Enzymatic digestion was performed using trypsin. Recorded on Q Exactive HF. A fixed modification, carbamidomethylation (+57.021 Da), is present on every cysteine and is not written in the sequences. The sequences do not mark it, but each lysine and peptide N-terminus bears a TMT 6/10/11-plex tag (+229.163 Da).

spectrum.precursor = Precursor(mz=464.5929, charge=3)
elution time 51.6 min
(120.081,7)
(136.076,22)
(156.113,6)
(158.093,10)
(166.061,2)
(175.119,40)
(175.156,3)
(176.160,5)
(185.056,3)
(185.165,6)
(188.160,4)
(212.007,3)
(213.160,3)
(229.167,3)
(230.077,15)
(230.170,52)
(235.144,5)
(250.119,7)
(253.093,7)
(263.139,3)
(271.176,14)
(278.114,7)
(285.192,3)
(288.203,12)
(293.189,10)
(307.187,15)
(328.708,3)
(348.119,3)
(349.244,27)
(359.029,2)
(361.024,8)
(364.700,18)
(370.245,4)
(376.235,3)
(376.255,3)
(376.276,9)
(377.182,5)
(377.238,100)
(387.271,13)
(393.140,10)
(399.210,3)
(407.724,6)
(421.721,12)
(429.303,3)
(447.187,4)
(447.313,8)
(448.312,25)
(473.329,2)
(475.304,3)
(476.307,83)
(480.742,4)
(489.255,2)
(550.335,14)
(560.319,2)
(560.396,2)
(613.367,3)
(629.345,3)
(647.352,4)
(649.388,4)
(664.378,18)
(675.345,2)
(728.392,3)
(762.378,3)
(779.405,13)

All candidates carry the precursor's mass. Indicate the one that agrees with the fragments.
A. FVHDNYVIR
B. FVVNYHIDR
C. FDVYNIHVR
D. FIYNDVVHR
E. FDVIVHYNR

Result: A, FVHDNYVIR. Count of matched b and y ions: 13 for A, 3 for B, 2 for C, 2 for D and 2 for E.

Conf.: 99%
Annotation: 120.081: immonium F; 136.076: immonium Y; 158.093: y1-NH3; 175.119: y1; 185.165: internal VI-CO; 213.160: internal VI; 230.077: internal DN; 230.170: cleaved tag; 235.144: internal YV-CO; 250.119: internal NY-CO; 253.093: internal HD; 263.139: internal YV; 271.176: y2-NH3; 278.114: internal NY; 288.203: y2; 307.187: b3²⁺; 349.244: a1; 364.700: b4²⁺; 370.245: y3-NH3; 377.182: internal NYV; 377.238: b1; 387.271: y3; 393.140: internal DNY; 421.721: b5²⁺; 448.312: a2; 476.307: b2; 550.335: y4; 613.367: b3; 647.352: y5-NH3; 664.378: y5; 728.392: b4; 762.378: y6-NH3; 779.405: y6